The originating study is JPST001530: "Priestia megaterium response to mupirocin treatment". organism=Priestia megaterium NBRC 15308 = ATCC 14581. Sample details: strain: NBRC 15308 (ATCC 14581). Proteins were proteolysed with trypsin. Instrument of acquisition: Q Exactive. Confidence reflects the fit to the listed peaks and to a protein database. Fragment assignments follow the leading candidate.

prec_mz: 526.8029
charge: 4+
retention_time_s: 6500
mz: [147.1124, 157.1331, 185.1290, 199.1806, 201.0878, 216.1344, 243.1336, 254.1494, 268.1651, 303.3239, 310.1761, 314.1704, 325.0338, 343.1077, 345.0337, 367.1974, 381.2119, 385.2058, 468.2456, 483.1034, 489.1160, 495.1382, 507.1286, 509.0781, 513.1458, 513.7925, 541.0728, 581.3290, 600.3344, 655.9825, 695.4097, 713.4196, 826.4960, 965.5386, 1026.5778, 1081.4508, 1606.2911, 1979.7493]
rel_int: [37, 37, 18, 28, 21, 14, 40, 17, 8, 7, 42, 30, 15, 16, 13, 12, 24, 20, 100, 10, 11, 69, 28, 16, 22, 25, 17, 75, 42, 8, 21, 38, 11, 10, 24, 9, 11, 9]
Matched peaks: 147.1124: y(1), 310.1761: y(2), 381.2119: y(3), 468.2456: y(4), 581.3290: y(5), 965.5386: y(9), 600.3344: b(6), 713.4196: b(7), 826.4960: b(8), 1026.5778: b(10), 513.7925: b(10)(2+), 695.4097: b(7)-H2O, 157.1331: internal AI-CO, 185.1290: internal AI, 201.0878: internal EA, 216.1344: internal SK, 243.1336: internal IE, 314.1704: internal IEA, 385.2058: internal AIEA
Top hit: GISKDVIIEAIEAALISAYK, probability 0.99
Elemental formula: C96H162N22O30
Calculated monoisotopic mass: 2103.1827 Da
Matched intensity: 66%
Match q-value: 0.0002
Taxon: Priestia megaterium
Neutral mass: 2103.182 Da
Order not shown by the fragments: G1-V6, E9-A10, E12-L15